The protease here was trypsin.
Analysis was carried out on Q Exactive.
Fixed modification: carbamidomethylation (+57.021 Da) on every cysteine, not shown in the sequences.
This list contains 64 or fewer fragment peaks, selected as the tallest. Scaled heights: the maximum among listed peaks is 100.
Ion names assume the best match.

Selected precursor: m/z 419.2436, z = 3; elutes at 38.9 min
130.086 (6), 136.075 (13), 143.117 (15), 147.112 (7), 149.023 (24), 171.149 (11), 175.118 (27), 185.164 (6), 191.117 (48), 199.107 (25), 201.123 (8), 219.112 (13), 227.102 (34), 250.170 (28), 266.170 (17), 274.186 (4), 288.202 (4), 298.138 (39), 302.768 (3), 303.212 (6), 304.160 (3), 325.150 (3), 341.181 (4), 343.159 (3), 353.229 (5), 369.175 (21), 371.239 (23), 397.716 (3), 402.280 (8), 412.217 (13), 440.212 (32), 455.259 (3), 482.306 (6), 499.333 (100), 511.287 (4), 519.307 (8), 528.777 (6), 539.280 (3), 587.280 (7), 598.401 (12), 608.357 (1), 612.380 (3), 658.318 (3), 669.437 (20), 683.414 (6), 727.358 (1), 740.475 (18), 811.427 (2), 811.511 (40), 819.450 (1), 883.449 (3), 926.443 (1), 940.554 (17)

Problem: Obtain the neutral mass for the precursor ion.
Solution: 1254.709 Da, calculated as (m/z − 1.00728) × 3.

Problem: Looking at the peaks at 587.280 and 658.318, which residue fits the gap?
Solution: The spacing of 71.038 matches alanine (A), whose residue mass is 71.037.

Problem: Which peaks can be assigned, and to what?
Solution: y1-NH3 130.086, y1 147.112, a2 191.117, internal PQ(deam)-CO 199.107, b2 219.112, internal PQ(deam) 227.102, y4 2+ 250.170, internal APQ(deam) 298.138, y2 303.212, internal Q(deam)AAA 343.159, internal PVR 353.229, internal APQ(deam)A 369.175, y3 402.280, internal PQ(deam)AAA 440.212, y4-NH3 482.306, y4 499.333, y10 2+ 519.307, internal PQ(deam)AAAV 539.280, b6 587.280, y5 598.401, b7 658.318, y6 669.437, y7 740.475, y8 811.511, y9 940.554

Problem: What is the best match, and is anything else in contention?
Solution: FAPQ(deam)AAAVPVRK
ID confidence: confident, 99%

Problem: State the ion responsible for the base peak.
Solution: m/z: 499.333 | Ion: y4 | Description: the last 4 residues (PVRK), charge 1+